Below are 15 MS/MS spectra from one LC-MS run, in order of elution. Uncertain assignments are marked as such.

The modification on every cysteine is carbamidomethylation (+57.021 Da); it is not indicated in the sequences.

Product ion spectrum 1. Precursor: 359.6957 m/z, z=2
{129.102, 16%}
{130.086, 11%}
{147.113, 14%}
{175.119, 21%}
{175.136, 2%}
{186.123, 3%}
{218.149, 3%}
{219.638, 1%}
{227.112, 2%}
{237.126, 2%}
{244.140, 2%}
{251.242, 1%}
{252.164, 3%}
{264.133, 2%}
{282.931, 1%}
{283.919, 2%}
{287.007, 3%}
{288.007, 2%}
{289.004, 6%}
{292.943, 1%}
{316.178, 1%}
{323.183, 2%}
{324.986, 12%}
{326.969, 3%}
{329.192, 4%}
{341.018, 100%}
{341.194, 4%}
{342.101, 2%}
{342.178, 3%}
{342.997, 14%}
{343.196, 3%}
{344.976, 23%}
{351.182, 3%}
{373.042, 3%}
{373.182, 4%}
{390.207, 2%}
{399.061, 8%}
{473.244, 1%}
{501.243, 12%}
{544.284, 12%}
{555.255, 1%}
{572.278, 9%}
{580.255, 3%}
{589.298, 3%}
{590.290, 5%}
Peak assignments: no assignments
Rank 1: no reliable match
Neutral mass: 717.377 Da

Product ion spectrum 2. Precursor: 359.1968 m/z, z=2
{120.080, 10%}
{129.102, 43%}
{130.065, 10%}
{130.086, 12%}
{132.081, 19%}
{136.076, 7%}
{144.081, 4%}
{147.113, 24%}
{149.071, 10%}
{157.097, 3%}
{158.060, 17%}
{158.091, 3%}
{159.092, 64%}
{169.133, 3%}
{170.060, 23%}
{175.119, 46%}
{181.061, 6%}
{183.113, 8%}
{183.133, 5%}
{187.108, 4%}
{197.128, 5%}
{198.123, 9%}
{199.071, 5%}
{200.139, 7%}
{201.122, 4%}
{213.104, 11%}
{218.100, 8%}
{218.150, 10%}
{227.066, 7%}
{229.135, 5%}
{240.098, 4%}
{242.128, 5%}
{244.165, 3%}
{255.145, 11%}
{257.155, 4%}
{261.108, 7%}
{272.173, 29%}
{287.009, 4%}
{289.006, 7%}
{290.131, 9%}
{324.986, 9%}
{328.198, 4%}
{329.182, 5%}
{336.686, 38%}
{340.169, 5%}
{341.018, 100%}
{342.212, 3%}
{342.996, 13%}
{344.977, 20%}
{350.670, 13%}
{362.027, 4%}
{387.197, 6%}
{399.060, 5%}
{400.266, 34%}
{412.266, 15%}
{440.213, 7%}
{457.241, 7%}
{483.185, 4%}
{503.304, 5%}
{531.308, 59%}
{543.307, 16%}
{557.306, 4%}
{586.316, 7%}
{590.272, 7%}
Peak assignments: no assignments
Rank 1: not identified
Neutral mass: 716.379 Da

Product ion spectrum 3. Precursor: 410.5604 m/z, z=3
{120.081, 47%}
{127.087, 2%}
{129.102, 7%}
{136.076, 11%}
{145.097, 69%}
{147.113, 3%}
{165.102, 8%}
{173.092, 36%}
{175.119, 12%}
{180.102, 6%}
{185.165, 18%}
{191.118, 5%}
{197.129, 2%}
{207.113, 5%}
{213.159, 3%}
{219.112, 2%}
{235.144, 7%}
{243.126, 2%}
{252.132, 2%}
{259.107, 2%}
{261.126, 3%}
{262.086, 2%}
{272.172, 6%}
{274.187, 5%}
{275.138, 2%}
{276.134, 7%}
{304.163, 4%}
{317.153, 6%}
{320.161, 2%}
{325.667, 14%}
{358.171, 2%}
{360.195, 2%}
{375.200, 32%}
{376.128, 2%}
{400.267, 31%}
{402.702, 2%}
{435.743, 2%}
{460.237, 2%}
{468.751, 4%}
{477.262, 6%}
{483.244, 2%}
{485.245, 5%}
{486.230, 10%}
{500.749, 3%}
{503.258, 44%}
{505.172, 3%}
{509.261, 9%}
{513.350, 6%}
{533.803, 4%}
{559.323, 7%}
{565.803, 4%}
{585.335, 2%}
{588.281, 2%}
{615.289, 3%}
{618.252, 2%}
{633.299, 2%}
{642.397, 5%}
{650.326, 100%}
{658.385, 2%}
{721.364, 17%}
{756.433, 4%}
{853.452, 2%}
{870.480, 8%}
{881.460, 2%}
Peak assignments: no assignments
Rank 1: not identified
Neutral mass: 1228.659 Da

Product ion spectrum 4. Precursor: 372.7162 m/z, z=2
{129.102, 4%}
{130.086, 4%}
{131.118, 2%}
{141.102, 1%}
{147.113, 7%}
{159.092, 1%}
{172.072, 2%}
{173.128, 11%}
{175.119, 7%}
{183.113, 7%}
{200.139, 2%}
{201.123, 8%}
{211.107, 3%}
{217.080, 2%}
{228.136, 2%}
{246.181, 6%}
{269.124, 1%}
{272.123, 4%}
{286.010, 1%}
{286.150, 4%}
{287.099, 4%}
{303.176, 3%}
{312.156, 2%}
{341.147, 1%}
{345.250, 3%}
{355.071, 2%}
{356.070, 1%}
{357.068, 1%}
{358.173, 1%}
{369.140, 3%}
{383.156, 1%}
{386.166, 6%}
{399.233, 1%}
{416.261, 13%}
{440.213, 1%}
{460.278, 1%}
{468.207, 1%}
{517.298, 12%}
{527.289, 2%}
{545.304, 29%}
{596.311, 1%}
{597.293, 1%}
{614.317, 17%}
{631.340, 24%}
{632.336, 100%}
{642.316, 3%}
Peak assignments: 129.102 y1-H2O; 130.086 y1-NH3; 147.113 y1; 200.139 a2; 211.107 b2-NH3; 228.136 b2; 246.181 y2; 272.123 internal GDV; 287.099 internal NGD; 345.250 y3; 383.156 b4-NH3; 386.166 internal NGDV; 460.278 y4; 517.298 y5; 614.317 y6-NH3; 631.340 y6
Rank 1: LNGDVVK
Match confidence: 0.95
Molecular formula: C32H57N9O11 | Calculated monoisotopic mass: 743.4178 Da | Source protein: Serpin peptidase inhibitor, clade G (C1 inhibitor), member 1 (serping1, A0A8C4IUI1) | Neutral mass: 743.418 Da | Residues the ladder does not order: none

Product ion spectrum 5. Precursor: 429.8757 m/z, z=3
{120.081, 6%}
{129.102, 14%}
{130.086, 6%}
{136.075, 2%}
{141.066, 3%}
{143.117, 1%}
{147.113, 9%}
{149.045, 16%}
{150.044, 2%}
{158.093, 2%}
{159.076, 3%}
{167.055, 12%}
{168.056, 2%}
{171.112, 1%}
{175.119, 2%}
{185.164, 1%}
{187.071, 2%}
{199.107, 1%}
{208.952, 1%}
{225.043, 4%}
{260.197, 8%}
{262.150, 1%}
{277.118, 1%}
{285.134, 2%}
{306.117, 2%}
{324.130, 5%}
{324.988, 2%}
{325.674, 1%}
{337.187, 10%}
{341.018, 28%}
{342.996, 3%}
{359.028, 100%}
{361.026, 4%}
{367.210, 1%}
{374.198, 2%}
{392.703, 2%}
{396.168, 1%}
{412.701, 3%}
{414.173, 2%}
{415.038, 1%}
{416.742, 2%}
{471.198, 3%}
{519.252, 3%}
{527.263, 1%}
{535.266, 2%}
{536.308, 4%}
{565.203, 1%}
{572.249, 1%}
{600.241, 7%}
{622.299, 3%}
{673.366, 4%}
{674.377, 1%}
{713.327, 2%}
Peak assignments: 120.081 imm(F); 158.093 y1-NH3; 175.119 y1; 262.150 y2; 519.252 b5; 535.266 y4; 622.299 y5
Rank 1: RSTSSFSCLSR
Match confidence: 0.70
Neutral mass: 1286.605 Da
Likely co-fragmented peptide: GEHFELK, charge 2, m/z 430.22; its peaks: 147.113 y1; 187.071 b2; 260.197 y2; 324.130 b3; 471.198 b4; 536.308 y4; 600.241 b5; 673.366 y5; 713.327 b6

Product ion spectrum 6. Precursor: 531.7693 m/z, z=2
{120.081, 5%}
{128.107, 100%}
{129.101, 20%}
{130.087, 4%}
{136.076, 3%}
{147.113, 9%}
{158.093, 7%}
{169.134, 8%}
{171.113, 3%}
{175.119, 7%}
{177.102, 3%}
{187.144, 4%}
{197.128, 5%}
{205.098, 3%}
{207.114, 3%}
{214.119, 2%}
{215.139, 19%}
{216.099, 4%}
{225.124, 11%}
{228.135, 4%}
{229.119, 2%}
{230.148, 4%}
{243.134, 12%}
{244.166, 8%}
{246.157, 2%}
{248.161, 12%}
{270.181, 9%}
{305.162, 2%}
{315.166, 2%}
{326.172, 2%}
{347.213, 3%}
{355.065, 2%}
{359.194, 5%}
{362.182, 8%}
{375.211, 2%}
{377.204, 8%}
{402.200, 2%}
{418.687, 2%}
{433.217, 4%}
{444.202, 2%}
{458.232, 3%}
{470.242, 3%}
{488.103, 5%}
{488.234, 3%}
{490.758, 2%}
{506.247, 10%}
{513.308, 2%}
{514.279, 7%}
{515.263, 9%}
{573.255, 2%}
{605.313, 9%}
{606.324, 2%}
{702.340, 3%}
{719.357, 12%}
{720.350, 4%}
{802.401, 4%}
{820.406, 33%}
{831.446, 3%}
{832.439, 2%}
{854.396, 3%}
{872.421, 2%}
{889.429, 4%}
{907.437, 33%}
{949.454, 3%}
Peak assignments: no assignments
Rank 1: unassigned
Neutral mass: 1061.524 Da

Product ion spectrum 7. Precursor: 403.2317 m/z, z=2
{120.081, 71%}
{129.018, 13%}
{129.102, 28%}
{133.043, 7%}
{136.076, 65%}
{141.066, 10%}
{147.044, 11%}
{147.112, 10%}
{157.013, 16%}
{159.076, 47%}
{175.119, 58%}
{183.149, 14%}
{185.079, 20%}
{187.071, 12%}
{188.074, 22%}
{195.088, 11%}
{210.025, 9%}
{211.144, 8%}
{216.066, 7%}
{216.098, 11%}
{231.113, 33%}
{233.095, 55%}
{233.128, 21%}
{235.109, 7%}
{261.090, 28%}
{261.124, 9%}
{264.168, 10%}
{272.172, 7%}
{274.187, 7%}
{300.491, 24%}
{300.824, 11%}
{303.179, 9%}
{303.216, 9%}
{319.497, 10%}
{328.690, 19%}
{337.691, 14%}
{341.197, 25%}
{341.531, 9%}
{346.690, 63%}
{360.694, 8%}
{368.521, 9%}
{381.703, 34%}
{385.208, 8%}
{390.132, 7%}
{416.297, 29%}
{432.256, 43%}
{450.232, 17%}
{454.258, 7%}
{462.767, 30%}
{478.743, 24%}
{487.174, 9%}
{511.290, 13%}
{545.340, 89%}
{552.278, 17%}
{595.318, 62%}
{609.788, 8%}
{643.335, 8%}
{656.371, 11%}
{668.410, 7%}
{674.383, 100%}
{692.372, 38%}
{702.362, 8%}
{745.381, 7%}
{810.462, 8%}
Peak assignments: 136.076 imm(Y); 175.119 y1; 183.149 a2; 211.144 b2; 274.187 y2; 346.690 y6++; 432.256 y4; 595.318 y5; 692.372 y6
Rank 1: LPYSAVR
Match confidence: 0.70
Neutral mass: 804.449 Da

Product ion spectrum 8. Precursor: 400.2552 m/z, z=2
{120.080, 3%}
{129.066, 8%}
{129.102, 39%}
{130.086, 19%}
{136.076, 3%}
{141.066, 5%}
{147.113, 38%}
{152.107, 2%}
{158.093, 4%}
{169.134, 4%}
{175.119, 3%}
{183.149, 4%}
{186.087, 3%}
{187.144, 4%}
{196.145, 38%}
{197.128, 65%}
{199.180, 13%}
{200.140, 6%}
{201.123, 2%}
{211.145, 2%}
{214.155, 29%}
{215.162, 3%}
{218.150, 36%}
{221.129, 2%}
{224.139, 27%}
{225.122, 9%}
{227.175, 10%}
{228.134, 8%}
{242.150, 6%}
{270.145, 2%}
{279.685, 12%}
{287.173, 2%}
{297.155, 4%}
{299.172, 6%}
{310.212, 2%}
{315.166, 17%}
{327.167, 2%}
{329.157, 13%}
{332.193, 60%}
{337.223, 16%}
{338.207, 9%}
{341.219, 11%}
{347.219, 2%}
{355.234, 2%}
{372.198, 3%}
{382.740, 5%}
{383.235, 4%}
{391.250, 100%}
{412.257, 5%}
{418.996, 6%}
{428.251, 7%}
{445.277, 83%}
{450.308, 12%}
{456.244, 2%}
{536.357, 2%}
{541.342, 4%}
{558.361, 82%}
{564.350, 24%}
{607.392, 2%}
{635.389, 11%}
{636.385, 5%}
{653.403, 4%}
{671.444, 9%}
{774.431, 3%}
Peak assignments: 129.102 y1-H2O; 130.086 y1-NH3; 147.113 y1; 158.093 internal NA-CO; 186.087 internal NA; 199.180 internal LL-CO; 200.140 y2-H2O; 201.123 y2-NH3; 214.155 a2; 218.150 y2; 224.139 b2-H2O; 225.122 b2-NH3; 227.175 internal LL; 228.134 internal LN; 242.150 b2; 279.685 y5++; 299.172 internal LNA; 315.166 y3-NH3; 332.193 y3; 337.223 b3-H2O; 338.207 b3-NH3; 341.219 internal LLN; 355.234 b3; 391.250 prec-H2O++; 412.257 internal LLNA; 428.251 y4-NH3; 445.277 y4; 450.308 b4-H2O; 558.361 y5; 564.350 b5-H2O; 635.389 b6-H2O; 653.403 b6; 671.444 y6
Rank 1: QLLLNAK
Match confidence: 0.95
Molecular formula: C36H66N10O10 | Calculated monoisotopic mass: 798.4963 Da | Source protein: B30.2/SPRY domain-containing protein (si:ch211-14a17.10, A0A8P4GA14) | Neutral mass: 798.496 Da | Residues the ladder does not order: none

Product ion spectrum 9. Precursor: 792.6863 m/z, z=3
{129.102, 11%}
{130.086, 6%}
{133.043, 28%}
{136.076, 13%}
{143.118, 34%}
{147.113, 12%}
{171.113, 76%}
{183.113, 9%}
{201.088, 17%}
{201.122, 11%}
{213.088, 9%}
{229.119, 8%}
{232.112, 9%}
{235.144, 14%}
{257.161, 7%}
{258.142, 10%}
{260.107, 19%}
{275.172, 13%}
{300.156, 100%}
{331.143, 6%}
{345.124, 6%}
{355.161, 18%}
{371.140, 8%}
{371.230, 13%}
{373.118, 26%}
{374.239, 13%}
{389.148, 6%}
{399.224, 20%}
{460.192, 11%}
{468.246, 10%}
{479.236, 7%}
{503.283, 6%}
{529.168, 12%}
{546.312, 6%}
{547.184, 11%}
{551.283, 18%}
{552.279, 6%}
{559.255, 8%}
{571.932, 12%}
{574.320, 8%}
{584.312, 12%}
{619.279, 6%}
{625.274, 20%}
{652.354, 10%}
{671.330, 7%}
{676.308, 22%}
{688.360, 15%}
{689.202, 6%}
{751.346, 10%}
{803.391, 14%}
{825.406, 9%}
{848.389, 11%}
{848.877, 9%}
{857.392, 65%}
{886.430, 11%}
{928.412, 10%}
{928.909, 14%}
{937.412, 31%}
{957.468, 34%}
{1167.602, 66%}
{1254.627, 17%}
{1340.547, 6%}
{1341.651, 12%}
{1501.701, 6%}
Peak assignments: no assignments
Rank 1: no reliable match
Neutral mass: 2375.037 Da

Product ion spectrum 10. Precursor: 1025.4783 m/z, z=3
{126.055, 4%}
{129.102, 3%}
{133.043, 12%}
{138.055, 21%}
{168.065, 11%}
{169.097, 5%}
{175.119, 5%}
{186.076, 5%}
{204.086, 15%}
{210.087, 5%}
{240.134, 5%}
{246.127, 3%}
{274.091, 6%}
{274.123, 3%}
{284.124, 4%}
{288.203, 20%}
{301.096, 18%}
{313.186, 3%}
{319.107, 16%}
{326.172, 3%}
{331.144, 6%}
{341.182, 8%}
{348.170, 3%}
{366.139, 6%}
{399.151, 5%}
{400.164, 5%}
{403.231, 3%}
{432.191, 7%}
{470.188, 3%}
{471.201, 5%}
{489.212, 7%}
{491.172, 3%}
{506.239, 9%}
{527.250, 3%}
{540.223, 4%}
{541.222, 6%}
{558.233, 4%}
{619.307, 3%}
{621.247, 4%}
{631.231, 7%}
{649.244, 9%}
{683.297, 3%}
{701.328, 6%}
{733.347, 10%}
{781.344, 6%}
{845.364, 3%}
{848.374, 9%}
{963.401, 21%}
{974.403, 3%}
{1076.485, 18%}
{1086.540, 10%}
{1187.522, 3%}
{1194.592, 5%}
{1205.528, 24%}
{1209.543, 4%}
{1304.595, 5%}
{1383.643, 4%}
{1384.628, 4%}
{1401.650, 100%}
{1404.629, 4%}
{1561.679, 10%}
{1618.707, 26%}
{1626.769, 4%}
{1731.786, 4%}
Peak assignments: no assignments
Rank 1: unassigned
Neutral mass: 3073.413 Da
Seems to contain ions of: ASCLGCPVEIDDNSEDLR, charge 2, m/z 1025.45; its peaks: 175.119 y1; 288.203 y2; 319.107 b3; 403.231 y3; 432.191 b4; 489.212 b5; 619.307 y5; 649.244 b6; 733.347 y6; 845.364 b8; 848.374 y7; 963.401 y8; 974.403 b9; 1076.485 y9; 1205.528 y10; 1304.595 y11; 1401.650 y12; 1561.679 y13; 1618.707 y14; 1731.786 y15

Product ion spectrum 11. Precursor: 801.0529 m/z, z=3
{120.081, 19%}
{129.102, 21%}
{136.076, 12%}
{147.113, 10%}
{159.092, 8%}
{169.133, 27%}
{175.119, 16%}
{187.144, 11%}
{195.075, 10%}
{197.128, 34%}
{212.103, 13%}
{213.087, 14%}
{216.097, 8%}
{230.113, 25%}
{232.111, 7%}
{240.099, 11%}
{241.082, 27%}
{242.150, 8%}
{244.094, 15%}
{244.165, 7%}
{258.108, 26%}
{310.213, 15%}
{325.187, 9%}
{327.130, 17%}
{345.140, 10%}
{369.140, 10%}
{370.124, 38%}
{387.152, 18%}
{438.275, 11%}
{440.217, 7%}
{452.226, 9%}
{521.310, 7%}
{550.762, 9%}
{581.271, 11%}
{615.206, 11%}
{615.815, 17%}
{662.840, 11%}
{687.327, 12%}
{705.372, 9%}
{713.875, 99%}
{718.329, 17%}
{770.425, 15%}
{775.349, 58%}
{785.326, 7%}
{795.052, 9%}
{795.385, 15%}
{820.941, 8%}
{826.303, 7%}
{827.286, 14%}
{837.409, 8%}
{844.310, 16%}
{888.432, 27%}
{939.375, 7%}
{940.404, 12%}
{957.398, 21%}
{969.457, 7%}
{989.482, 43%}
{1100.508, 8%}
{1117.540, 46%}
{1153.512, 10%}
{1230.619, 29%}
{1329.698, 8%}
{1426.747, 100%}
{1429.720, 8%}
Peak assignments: no assignments
Rank 1: no reliable match
Neutral mass: 2400.137 Da

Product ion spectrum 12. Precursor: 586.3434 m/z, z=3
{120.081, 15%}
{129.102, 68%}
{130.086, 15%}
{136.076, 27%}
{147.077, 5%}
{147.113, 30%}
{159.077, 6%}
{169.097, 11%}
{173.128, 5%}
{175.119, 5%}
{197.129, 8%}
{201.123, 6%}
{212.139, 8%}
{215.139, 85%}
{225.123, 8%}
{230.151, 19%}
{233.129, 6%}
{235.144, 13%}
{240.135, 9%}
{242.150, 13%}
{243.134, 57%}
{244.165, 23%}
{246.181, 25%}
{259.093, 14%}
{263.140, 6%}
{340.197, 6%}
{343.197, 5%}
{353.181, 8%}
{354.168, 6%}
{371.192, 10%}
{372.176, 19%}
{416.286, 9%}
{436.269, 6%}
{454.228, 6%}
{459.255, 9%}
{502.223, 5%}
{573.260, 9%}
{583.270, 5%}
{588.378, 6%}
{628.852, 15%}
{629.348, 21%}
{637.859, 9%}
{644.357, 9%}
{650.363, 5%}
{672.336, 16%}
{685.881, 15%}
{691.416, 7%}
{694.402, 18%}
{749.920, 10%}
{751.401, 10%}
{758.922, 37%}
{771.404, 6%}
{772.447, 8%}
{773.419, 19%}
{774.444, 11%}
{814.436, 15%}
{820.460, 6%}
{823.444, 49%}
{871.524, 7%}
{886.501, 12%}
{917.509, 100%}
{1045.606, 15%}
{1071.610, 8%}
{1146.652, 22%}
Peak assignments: 129.102 y1-H2O; 130.086 y1-NH3; 147.077 a2; 147.113 y1; 436.269 y8++; 588.378 y5; 628.852 b12++; 629.348 b12++ isotope; 773.419 b7; 871.524 y8; 886.501 b8
Rank 1: SSLLRTDLPSVSLLQK
Match confidence: 0.70
Neutral mass: 1756.008 Da

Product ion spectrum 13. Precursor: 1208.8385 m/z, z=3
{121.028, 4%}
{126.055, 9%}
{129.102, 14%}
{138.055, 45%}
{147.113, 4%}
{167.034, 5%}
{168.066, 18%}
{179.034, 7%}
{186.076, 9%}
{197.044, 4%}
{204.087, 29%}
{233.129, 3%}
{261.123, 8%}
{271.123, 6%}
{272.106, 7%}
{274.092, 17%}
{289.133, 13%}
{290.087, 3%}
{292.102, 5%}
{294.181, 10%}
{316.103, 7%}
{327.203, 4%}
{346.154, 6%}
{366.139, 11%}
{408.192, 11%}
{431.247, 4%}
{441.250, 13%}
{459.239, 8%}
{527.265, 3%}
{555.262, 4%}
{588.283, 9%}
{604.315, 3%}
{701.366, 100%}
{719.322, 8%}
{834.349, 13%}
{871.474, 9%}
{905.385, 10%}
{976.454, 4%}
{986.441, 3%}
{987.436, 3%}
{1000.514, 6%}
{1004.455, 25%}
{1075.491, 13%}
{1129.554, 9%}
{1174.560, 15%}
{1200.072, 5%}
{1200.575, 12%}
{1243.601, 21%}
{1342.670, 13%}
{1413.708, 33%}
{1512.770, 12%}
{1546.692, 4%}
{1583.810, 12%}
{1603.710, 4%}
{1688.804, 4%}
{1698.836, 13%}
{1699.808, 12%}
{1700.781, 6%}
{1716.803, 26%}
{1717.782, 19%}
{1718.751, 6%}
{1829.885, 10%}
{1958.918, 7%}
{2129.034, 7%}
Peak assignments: no assignments
Rank 1: none found
Neutral mass: 3623.494 Da

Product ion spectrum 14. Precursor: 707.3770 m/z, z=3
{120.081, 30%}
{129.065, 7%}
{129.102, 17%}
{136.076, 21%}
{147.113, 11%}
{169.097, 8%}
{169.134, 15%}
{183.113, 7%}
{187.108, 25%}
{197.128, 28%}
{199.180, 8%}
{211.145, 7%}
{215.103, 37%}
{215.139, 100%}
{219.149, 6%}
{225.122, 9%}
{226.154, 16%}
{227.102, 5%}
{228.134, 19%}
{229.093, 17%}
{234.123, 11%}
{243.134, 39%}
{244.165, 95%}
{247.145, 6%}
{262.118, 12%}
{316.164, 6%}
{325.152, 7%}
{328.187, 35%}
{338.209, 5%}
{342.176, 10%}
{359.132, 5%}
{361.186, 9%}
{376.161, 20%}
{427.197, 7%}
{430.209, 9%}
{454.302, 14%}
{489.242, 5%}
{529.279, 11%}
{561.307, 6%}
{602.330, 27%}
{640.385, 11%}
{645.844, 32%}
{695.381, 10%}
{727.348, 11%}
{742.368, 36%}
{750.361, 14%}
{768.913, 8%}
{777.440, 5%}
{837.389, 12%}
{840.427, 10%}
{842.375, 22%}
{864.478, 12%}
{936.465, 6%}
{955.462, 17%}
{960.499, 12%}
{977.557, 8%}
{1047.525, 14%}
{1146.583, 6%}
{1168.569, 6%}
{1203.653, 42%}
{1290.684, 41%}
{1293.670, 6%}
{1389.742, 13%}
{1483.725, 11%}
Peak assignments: no assignments
Rank 1: not identified
Neutral mass: 2119.109 Da

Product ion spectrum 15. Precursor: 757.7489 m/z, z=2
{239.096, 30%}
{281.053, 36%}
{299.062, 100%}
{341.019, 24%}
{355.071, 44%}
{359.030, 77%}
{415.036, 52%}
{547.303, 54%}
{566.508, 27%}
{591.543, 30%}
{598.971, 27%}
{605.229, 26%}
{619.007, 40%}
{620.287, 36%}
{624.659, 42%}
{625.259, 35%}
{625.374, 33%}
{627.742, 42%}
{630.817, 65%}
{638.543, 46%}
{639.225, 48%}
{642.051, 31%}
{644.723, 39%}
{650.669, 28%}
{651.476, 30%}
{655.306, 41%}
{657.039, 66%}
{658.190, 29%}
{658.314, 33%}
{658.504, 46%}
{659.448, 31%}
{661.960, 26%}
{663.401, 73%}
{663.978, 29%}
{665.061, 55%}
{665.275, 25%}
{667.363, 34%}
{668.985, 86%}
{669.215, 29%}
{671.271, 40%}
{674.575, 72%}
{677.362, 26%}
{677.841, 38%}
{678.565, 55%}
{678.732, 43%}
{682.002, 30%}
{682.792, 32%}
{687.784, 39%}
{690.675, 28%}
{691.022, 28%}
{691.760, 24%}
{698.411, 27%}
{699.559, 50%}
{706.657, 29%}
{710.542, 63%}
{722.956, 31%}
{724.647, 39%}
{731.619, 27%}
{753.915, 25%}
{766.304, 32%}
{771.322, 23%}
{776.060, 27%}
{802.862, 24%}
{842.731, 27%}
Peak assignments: no assignments
Rank 1: no peptide assigned
Neutral mass: 1513.483 Da

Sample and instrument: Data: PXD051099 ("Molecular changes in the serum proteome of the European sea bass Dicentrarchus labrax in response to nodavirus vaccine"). In terms of species, the sample is from Dicentrarchus labrax. Conditions of this sample: material: blood serum. Digestion: trypsin. Source instrument: Orbitrap Exploris 480.